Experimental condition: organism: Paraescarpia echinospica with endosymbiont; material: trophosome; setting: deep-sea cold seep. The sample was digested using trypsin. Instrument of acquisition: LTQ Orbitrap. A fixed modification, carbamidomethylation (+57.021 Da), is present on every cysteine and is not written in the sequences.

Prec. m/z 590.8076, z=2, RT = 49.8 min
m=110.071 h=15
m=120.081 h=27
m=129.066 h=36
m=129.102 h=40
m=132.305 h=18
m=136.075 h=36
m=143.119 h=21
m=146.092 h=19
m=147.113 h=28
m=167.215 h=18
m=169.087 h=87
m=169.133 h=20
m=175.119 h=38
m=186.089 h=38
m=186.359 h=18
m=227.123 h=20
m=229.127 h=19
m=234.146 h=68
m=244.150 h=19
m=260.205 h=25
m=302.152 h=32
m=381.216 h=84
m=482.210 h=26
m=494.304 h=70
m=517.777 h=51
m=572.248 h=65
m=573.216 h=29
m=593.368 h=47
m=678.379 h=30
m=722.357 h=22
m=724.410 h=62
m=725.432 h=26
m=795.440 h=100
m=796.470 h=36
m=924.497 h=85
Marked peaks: y1 +K 147.113, y2 +S 234.146, y3 +F 381.216, y4 +L 494.304, y5 +V 593.368, y6 +M 724.410, y7 +A 795.440, y8 +E 924.497, b2 +AG 129.066, y1-H2O 129.102, y9-H2O²⁺ 517.777, a3 229.127, internal GQ 186.089, immonium F 120.081
Proposed sequence: AGQEAMVLFSK - 0.99
PTMs: none | Molecular formula: C52H85N13O16S | Precursor error: +4.1 ppm | Bonds covered: 9 of 10 | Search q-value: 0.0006 | Observed mass: 1179.601 Da